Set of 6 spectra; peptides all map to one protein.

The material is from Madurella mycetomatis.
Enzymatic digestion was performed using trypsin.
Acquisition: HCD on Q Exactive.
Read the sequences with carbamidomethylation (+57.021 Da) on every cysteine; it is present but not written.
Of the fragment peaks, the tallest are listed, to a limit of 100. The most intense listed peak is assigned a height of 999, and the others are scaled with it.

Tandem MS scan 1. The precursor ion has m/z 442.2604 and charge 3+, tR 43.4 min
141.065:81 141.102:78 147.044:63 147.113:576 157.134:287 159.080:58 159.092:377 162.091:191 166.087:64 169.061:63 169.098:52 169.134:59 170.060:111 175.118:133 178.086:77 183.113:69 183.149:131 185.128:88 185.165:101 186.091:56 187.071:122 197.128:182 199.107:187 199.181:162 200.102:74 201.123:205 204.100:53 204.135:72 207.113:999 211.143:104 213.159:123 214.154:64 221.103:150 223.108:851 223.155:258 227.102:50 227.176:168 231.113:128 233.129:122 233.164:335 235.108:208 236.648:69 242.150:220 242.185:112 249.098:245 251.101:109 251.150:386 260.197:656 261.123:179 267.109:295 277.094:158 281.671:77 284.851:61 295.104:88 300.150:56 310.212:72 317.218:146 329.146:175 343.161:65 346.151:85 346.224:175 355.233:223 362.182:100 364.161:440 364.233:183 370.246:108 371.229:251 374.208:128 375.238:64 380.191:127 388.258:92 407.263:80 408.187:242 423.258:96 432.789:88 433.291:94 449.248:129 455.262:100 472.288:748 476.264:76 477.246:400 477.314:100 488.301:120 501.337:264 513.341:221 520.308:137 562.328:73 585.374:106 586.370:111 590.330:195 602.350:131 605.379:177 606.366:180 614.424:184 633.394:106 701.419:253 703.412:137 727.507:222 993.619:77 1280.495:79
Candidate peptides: {"YAPEHLILQLK": 0.99}
What each peak is:
147.113: y1
207.113: a2
235.108: b2
242.185: y2-18
260.197: y2
346.151: internal-PEH-18
355.233: internal-ILQ
362.182: internal-EHL-18
364.161: internal-PEH
364.233: internal-HLI
370.246: y3-18
371.229: y3-17
380.191: internal-EHL
388.258: y3
432.789: y7^2+
433.291: y7^2+ isotope
477.246: internal-PEHL
488.301: y8-18^2+
501.337: y4
590.330: internal-PEHLI
614.424: y5
703.412: internal-PEHLIL
727.507: y6
993.619: y8

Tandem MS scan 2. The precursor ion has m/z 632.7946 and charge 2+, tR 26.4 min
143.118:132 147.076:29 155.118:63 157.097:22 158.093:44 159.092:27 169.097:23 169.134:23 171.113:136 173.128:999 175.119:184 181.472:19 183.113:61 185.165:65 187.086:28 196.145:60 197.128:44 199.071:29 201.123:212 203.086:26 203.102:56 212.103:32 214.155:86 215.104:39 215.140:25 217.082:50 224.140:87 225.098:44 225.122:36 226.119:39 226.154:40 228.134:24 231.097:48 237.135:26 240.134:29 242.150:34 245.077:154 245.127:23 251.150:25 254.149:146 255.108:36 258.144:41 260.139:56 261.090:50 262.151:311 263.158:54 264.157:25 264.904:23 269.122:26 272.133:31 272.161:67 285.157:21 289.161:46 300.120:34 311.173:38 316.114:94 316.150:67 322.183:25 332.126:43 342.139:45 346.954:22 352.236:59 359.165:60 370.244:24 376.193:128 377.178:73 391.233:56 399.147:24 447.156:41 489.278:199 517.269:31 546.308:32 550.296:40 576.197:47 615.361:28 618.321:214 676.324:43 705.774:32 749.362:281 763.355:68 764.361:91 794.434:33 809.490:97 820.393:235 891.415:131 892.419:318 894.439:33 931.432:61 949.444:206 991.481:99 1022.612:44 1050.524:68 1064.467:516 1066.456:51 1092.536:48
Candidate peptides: {"TVDEAMEISNR": 0.99}
What each peak is:
158.093: y1-17
173.128: a2
175.119: y1
183.113: b2-18
201.123: b2
203.086: internal-AM
215.104: internal-VD
217.082: internal-DE-28
245.077: internal-DE
261.090: internal-ME
272.133: y2-17
289.161: y2
316.114: internal-DEA
316.150: b3
332.126: internal-EAM
359.165: y3-17
376.193: y3
447.156: internal-DEAM
489.278: y4
618.321: y5
749.362: y6
820.393: y7
931.432: y8-18
949.444: y8
1064.467: y9

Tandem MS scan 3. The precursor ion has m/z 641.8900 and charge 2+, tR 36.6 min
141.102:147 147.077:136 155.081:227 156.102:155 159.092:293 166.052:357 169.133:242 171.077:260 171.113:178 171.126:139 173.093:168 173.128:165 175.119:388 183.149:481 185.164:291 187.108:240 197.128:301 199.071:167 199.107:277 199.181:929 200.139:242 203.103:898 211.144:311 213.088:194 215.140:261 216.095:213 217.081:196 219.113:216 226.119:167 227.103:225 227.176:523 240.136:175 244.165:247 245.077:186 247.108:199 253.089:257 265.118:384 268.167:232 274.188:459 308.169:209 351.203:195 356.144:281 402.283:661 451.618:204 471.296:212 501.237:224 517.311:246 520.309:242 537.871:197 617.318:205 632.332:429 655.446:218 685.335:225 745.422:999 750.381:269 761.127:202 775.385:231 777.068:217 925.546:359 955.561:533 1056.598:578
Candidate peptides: {"IITPIIDDVRK": 0.99}
What each peak is:
199.181: a2
227.176: b2
402.283: y3
517.311: y4
632.332: y5
745.422: y6
955.561: y8
1056.598: y9

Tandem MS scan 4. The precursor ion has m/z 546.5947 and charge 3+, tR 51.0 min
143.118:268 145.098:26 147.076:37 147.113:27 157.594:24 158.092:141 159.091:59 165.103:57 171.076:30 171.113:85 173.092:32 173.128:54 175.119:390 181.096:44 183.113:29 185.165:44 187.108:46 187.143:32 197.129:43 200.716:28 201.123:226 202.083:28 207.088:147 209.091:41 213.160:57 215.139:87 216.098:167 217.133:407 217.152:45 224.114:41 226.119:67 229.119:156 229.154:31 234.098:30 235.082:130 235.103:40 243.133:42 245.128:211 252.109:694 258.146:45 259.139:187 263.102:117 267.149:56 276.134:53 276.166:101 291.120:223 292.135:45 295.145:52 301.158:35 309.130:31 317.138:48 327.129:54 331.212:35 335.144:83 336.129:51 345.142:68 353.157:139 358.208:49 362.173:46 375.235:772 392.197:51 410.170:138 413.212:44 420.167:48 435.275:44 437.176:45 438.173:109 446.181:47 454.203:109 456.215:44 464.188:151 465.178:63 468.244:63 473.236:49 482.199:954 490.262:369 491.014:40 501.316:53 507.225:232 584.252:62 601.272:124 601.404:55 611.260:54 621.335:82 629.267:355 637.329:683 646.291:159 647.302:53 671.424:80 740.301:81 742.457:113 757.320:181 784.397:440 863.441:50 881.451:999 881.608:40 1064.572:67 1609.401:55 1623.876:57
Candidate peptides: {"HNTEFQPFFDVTR": 0.99}
What each peak is:
158.092: y1-17
173.128: internal-VT-28
175.119: y1
183.113: internal-VT-18
201.123: internal-VT
216.098: internal-NT
217.133: internal-PF-28
224.114: a2
226.119: internal-QP
234.098: b2-18
235.082: b2-17
245.128: internal-PF
252.109: b2
259.139: y2-17
263.102: internal-FD
267.149: internal-FF-28
276.134: internal-FQ
276.166: y2
295.145: internal-FF
327.129: internal-NTE-18
335.144: b3-18
336.129: b3-17
345.142: internal-NTE
353.157: b3
358.208: y3-17
362.173: internal-FDV
375.235: y3
392.197: internal-PFF
410.170: internal-FFD
454.203: a4
464.188: b4-18
473.236: y4-17
482.199: b4
490.262: y4
507.225: internal-PFFD
601.272: a5
611.260: b5-18
629.267: b5
637.329: y5
740.301: b6-17
757.320: b6
784.397: y6
863.441: y7-18
881.451: y7

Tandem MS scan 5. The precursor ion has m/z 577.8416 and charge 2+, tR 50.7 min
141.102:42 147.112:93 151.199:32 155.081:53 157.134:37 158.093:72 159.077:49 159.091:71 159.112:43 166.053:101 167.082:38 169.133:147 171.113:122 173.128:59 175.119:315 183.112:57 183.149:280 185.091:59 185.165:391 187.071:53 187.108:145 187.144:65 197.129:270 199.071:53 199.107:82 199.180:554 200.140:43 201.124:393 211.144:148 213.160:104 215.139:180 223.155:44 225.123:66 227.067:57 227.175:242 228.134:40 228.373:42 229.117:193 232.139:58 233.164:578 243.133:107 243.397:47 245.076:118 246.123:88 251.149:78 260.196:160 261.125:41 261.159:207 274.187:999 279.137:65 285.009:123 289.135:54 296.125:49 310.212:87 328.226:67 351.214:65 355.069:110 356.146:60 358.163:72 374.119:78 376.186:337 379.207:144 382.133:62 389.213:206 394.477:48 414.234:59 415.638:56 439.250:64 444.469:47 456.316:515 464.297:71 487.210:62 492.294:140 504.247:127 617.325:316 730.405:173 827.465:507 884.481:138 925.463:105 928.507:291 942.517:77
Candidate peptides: {"IITPIIDDVR": 0.99}
What each peak is:
158.093: y1-17
175.119: y1
199.180: a2
227.175: b2
274.187: y2
310.212: b3-18
328.226: b3
389.213: y3
414.234: y7^2+
487.210: y4-17
617.325: y5
730.405: y6
827.465: y7
928.507: y8

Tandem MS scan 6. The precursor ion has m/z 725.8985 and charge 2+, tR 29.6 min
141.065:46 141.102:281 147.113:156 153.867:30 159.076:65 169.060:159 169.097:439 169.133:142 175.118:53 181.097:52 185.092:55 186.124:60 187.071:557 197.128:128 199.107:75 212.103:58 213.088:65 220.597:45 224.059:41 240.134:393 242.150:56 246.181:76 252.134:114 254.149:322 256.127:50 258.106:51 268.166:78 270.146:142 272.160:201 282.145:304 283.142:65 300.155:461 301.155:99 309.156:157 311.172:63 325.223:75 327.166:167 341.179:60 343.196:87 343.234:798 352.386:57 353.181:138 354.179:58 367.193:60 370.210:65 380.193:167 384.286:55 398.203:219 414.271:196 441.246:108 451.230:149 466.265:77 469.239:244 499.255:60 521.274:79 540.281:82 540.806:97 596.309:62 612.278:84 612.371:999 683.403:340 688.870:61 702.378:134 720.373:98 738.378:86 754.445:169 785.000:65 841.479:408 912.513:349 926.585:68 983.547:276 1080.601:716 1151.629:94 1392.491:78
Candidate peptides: {"EGIAPAASAAPTAPVK": 0.99}
What each peak is:
141.102: internal-AP-28
147.113: y1
159.076: a2
169.060: b2-18
169.097: internal-AP
169.133: internal-PV-28
181.097: internal-PT-18
187.071: b2
197.128: internal-PV
199.107: internal-PT
240.134: internal-APA
242.150: internal-GIA
246.181: y2
252.134: internal-APT-18
268.166: internal-APV
270.146: internal-APT
272.160: a3
282.145: b3-18
300.155: b3
311.172: internal-APAA
325.223: y3-18
327.166: internal-PAAS
341.179: internal-AAPT
343.234: y3
353.181: b4-18
398.203: internal-PAASA
414.271: y4
466.265: internal-PTAPV
469.239: internal-PAASAA
521.274: b6-18
540.806: y12^2+
612.371: y6
683.403: y7
754.445: y8
841.479: y9
912.513: y10
983.547: y11
1080.601: y12

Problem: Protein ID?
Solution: Histidine biosynthesis trifunctional protein (MMYC01_200624, A0A175WIR1).

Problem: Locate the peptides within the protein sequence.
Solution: HNTEFQPFFDVTR (56-68), EGIAPAASAAPTAPVK (400-415), IITPIIDDVR (459-468), IITPIIDDVRK (459-469), TVDEAMEISNR (744-754), YAPEHLILQLK (755-765).

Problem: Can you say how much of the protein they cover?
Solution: The sequence coverage is 62 of 864 residues, equal to 7%.